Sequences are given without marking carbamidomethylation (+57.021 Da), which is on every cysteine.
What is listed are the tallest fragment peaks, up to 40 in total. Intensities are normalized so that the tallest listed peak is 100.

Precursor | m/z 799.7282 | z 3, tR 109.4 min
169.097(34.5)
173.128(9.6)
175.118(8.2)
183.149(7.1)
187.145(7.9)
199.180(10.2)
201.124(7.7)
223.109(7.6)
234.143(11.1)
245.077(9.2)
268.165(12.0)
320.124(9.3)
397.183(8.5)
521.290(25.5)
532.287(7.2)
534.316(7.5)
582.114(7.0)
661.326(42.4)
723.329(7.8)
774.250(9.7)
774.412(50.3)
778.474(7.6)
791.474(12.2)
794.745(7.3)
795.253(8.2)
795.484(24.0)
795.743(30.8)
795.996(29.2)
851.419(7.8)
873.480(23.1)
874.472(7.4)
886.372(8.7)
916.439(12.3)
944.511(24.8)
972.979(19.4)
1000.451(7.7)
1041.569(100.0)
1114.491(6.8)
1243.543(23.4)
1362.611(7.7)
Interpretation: YGASNVMYIDELPAVLEQTAGR, 0.90
Calculated monoisotopic mass: 2396.1682 Da
Error: -2.3 ppm
Share of listed intensity explained: 56%
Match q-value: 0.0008
Source protein: Xaa-Pro dipeptidase (GL50803_0017327, A8BK79)
Location: 94-115
Species: Giardia intestinalis
Peak annotations: 169.097 is int(PA), 175.118 is y1, 245.077 is int(DE), 268.165 is int(PAV), 521.290 is y10++, 532.287 is y5, 661.326 is y6, 774.412 is y7, 873.480 is y8, 886.372 is b8, 944.511 is y9, 1041.569 is y10, 1114.491 is b10, 1243.543 is b11

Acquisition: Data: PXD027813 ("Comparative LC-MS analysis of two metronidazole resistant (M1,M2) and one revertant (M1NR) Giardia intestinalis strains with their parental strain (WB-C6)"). The sample was taken from Giardia lamblia ATCC 50803. The sample: material: trophozoite cells; medium: TYI-S-33; strain: WB-C6; genotype: parental, metronidazole sensitive. Proteins were cut into peptides with trypsin. These are HCD spectra acquired on Q Exactive Plus.